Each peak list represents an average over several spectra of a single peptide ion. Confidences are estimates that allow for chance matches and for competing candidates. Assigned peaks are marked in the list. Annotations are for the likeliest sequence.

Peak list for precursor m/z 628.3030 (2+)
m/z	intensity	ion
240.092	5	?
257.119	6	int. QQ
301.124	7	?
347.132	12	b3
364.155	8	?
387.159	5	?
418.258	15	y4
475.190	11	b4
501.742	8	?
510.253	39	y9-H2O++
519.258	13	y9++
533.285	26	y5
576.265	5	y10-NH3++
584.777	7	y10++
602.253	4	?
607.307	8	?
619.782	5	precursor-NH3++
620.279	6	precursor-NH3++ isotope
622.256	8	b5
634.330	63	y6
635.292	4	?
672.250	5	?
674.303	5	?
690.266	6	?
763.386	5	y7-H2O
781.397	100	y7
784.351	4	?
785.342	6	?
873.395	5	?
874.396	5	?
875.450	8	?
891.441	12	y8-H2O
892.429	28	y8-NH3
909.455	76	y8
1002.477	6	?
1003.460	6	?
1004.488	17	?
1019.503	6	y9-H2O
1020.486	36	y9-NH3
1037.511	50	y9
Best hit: SMQQFTDSLAK (almost certain, 99%)
PTMs: none | Formula: C53H86N14O19S | Theoretical neutral mass: 1254.5914 Da | Share of listed intensity explained: 81% | Cleavages seen: 7 of 10 | Order taken from the database: S8-K11

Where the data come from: Taxonomy: Zea mays. Fragment ions were generated by CID.